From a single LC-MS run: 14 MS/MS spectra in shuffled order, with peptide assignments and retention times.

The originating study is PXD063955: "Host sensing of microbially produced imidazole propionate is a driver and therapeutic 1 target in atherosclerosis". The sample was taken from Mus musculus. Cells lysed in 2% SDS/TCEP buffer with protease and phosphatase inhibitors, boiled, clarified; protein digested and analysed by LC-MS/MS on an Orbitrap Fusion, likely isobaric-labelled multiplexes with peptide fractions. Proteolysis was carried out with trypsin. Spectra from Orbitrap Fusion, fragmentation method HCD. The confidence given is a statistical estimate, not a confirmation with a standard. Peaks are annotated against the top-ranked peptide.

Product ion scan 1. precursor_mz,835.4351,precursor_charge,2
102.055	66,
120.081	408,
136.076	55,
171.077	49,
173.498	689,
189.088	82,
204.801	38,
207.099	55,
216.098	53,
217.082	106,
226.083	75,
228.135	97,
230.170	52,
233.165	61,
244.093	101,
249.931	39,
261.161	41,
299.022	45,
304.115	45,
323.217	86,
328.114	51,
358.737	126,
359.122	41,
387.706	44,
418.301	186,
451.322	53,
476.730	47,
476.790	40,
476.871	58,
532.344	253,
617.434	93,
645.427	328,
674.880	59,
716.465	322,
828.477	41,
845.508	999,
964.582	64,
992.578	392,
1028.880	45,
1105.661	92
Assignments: immonium E 102.055, immonium F 120.081, y2-H2O 189.088, y2 207.099, int NE-CO 216.098, int DT 217.082, int NE-H2O 226.083, int NL 228.135, int FL-CO 233.165, int NE 244.093, int FL 261.161, y3-H2O 304.115, int NED 359.122, b1 418.301, b2 532.344, a3 617.434, b3 645.427, b4 716.465, b5-NH3 828.477, b5 845.508, a6 964.582, b6 992.578, b7 1105.661
Peptide call: [TMTpro]-LNLAEFLNEDTS
How sure: 0.99
RT (min): 324.8

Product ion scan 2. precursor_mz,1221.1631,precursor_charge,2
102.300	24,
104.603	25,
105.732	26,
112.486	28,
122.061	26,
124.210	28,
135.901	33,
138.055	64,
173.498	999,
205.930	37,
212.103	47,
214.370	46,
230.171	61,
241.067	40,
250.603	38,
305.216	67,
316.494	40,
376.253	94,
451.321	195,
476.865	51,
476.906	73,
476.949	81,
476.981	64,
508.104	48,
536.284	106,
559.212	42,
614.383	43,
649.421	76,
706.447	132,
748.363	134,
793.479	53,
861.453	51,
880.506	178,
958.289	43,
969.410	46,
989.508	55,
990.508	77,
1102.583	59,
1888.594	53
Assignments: intact tag 305.216, b1 376.253, y1 451.321, b2 536.284, y3 649.421, y4 706.447, b4 748.363, y5 793.479, b5 861.453, y6 880.506, b6 989.508, b7 1102.583
Peptide call: [TMTpro]-AC[Carbamidomethyl]PDLQLSATSISSGPTK[TMTpro]
How sure: 0.99
RT (min): 175.0

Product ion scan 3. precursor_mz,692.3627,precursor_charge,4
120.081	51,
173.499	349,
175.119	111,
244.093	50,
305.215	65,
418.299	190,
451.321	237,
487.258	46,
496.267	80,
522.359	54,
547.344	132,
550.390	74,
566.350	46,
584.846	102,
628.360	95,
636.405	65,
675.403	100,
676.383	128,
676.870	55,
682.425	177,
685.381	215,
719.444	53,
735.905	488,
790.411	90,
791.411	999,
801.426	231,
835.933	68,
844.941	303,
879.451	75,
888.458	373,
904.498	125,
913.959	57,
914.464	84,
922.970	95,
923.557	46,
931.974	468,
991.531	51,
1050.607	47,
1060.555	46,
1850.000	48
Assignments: y1 175.119, intact tag 305.215, b1 418.299, b2 547.344, y11^2 584.846, y12^2 628.360, b3 676.383, y13-NH3^2 676.870, y6 682.425, y13^2 685.381, y14^2 735.905, b4 791.411, y15^2 801.426, y16-H2O^2 835.933, y16^2 844.941, y17-H2O^2 879.451, y17^2 888.458, b5 904.498, y18-H2O^2 922.970, y18^2 931.974, b6 991.531, y10-NH3 1050.607, b7-H2O 1060.555
Peptide call: [TMTpro]-LEEDISSSMTNSTAASRPPVTLR
How sure: 0.99
RT (min): 172.4

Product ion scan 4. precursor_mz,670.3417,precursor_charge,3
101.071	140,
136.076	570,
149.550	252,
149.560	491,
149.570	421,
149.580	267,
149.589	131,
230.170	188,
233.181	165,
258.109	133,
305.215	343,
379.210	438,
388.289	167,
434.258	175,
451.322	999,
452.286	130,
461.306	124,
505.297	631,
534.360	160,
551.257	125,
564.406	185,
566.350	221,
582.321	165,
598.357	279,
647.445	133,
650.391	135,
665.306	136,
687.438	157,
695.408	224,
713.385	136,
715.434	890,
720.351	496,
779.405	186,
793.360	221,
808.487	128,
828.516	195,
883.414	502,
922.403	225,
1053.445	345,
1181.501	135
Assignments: immonium Q 101.071, intact tag 305.215, y3 379.210, b1 434.258, int PILQ 452.286, b2 505.297, y5 551.257, y6 665.306, a4 687.438, b4 715.434, y7 793.360, b5 828.516, y8 922.403, y9 1053.445, y10 1181.501
Peptide call: [TMTpro]-EAPILQMEQNGDFGR
How sure: 0.99
RT (min): 182.9

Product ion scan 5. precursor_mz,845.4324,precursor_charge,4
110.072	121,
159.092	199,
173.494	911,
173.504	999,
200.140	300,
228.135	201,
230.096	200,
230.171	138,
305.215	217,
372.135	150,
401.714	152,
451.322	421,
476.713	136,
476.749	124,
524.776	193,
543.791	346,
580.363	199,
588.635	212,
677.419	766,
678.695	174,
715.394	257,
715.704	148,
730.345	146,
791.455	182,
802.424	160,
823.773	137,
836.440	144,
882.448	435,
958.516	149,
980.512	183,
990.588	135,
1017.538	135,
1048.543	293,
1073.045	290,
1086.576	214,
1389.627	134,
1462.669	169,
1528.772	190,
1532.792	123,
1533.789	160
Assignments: immonium H 110.072, immonium W 159.092, intact tag 305.215, int PC[Carbamidomethyl]N 372.135, b4^2 401.714, y1 451.322, y6^2 524.776, b7^2 543.791, y2 580.363, b14^3 588.635, y3 677.419, b3 715.394, b18^3 715.704, y4 791.455, b4 802.424, b14^2 882.448, b6 958.516, b16^2 980.512, y6 1048.543, b18^2 1073.045, b7 1086.576
Peptide call: [TMTpro]-C[Carbamidomethyl]LHSVGQPLTGHGDPVGQWPC[Carbamidomethyl]NPEK[TMTpro]
How sure: 0.99
RT (min): 142.1

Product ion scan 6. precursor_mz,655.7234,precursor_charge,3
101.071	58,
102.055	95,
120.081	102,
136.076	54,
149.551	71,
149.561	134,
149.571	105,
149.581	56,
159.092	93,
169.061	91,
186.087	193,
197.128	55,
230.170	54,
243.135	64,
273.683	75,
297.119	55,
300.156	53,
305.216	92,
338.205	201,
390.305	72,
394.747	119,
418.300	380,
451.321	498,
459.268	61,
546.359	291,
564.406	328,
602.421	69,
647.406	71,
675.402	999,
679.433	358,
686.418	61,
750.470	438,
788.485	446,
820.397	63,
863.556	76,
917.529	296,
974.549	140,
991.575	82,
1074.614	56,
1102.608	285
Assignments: immonium Q 101.071, immonium E 102.055, int GQ 186.087, int EL 243.135, int LEG 300.156, intact tag 305.216, a1 390.305, b1 418.300, y1 451.321, b2 546.359, y2 564.406, a3 647.406, b3 675.402, y3 679.433, y4 750.470, b4 788.485, y5 863.556, b5 917.529, b6 974.549, a7 1074.614, b7 1102.608
Peptide call: [TMTpro]-LQELEGQIADLK[TMTpro]
How sure: 0.99
RT (min): 278.1

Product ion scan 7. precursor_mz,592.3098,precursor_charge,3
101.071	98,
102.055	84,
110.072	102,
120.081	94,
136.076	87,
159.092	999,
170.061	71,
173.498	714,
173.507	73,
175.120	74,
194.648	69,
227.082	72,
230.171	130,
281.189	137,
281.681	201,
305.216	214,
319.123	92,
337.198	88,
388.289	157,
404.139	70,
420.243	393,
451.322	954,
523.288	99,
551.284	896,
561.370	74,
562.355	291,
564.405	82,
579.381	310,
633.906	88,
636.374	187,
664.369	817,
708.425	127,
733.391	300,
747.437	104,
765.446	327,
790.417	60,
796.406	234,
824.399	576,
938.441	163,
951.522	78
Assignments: immonium Q 101.071, immonium E 102.055, immonium W 159.092, y2-NH3^2 281.681, intact tag 305.216, int C[Carbamidomethyl]WG 404.139, b1 420.243, y1 451.322, a2 523.288, b2 551.284, y2-H2O 561.370, y2-NH3 562.355, y2 579.381, a3 636.374, b3 664.369, y3 708.425, y4-H2O 747.437, y4 765.446, a4 796.406, b4 824.399, y5 951.522
Peptide call: [TMTpro]-DMIC[Carbamidomethyl]WGEQK[TMTpro]
How sure: 0.99
RT (min): 162.5

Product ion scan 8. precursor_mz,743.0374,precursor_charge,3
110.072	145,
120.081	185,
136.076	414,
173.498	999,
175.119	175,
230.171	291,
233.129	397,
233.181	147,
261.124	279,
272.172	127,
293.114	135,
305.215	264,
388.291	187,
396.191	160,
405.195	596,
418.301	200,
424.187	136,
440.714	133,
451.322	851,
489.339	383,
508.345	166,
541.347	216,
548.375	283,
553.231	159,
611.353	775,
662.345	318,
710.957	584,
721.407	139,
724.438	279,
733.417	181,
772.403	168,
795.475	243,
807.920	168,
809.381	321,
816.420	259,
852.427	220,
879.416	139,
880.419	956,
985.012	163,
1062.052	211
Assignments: immonium Y 136.076, intact tag 305.215, int PYY 424.187, y1 451.322, int PYYE 553.231, y2 611.353, b3 662.345, y3 724.438, y4 795.475, b4 809.381, b5-CH4SO 816.420, a5 852.427, b5 880.419
Peptide call: [TMTpro]-ENNM[Oxidation]APYYEALC[Carbamidomethyl]K[TMTpro]
How sure: 0.99
RT (min): 144.7

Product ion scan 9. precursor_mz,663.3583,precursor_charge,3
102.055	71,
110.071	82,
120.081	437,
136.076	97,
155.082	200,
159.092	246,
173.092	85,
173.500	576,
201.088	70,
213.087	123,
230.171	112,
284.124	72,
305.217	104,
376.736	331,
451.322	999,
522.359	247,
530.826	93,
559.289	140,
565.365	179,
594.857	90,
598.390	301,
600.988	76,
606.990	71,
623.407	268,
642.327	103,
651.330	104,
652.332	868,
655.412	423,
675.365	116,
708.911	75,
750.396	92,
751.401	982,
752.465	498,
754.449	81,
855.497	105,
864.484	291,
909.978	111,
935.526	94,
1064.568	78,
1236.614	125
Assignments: immonium E 102.055, immonium F 120.081, int PG 155.082, int AE-CO 173.092, int AE 201.088, int DP 213.087, intact tag 305.217, y4^2 376.736, y1 451.322, y2 598.390, b3 652.332, y3 655.412, b4 751.401, y4 752.465, b5 864.484, b6 935.526, b7 1064.568, b9 1236.614
Peptide call: [TMTpro]-TMDVIAEGDPGFK[TMTpro]
How sure: 0.99
RT (min): 198.9

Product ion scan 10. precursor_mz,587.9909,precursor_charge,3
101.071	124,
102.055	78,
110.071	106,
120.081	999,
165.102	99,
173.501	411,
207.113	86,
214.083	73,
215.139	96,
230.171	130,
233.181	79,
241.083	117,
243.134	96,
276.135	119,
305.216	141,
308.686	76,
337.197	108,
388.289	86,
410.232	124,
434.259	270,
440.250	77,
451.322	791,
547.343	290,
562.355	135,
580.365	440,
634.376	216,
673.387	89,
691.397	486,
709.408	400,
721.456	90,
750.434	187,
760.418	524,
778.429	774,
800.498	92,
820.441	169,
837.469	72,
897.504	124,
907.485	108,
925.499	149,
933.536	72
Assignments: immonium Q 101.071, immonium E 102.055, immonium F 120.081, int FQ 276.135, intact tag 305.216, y4-H2O^2 410.232, b1 434.259, y1 451.322, b2 547.343, y2-H2O 562.355, y2 580.365, b3 634.376, b4-H2O 673.387, b4 691.397, y3 709.408, a5 750.434, b5-H2O 760.418, b5 778.429, y4-NH3 820.441, y4 837.469, a6 897.504, b6-H2O 907.485, b6 925.499
Peptide call: [TMTpro]-ELSGSFQEEK[TMTpro]
How sure: 0.99
RT (min): 115.6

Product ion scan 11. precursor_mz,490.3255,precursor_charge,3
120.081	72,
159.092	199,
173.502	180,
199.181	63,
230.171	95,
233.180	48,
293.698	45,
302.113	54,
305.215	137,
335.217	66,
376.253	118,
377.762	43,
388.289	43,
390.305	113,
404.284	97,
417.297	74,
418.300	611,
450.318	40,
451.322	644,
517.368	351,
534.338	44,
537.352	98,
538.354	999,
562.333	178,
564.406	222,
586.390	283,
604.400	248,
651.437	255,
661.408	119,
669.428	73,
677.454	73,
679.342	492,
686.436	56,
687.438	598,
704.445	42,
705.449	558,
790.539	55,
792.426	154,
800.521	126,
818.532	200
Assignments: intact tag 305.215, a1 390.305, b1 418.300, y1 451.322, b2 517.368, y2 538.354, b3-H2O 586.390, b3 604.400, y3 651.437, a4 677.454, b4-H2O 687.438, b4 705.449, a5 790.539, b5-H2O 800.521, b5 818.532
Peptide call: [TMTpro]-LVSTLISK[TMTpro]
How sure: 0.99
RT (min): 216.6

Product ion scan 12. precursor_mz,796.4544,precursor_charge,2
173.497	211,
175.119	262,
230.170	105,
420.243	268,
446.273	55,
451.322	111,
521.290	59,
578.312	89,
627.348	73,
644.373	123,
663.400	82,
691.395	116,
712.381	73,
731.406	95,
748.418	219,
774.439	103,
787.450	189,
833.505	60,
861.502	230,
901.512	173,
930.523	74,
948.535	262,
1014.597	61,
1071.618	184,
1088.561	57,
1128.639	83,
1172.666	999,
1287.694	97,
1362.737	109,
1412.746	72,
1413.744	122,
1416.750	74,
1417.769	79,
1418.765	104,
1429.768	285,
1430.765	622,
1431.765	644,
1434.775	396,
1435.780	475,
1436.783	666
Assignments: y1 175.119, b1 420.243, y4 446.273, b2 521.290, b3 578.312, y6-NH3 627.348, y6 644.373, a4 663.400, b4 691.395, y7 731.406, b5 748.418, precursor-H2O^2 787.450, a6 833.505, b6 861.502, y9 901.512, b7-H2O 930.523, b7 948.535, y10 1014.597, y11 1071.618, y12 1172.666
Peptide call: [TMTpro]-DTGLGLSPTASLR
How sure: 0.99
RT (min): 144.2

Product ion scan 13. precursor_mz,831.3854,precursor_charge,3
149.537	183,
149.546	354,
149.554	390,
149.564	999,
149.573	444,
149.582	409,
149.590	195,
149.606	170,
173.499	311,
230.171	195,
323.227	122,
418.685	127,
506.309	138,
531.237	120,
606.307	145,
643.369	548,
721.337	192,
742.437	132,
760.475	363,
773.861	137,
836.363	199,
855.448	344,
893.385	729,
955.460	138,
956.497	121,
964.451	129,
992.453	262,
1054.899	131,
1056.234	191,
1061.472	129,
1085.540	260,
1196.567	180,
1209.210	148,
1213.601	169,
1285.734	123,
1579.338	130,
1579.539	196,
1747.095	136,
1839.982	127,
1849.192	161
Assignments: y4 506.309, b3 606.307, y5 643.369, b4 721.337, b5 836.363, y7 855.448, b6 893.385, y8 956.497, a7 964.451, b7 992.453, b8-H2O 1061.472, y9 1085.540, y10-NH3 1196.567, y10 1213.601
Peptide call: [TMTpro]-GEDDDGVSEAQETPDHAIFR
How sure: 0.99
RT (min): 107.0

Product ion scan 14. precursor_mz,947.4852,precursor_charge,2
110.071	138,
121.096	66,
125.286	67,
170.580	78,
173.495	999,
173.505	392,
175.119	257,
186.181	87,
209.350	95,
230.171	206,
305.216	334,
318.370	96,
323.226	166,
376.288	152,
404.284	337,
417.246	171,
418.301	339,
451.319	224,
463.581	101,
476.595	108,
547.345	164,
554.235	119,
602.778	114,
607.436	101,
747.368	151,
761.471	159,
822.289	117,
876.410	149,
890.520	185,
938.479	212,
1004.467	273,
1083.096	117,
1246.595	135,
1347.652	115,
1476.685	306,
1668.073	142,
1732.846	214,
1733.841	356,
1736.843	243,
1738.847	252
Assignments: y1 175.119, intact tag 305.216, y3 417.246, b1 418.301, b2 547.345, y6 747.368, b4 761.471, y7 876.410, b5 890.520, precursor-H2O^2 938.479, y8 1004.467, y10 1246.595, y11 1347.652, y12 1476.685
Peptide call: [TMTpro]-LETLEQENSELER
How sure: 0.90
RT (min): 150.6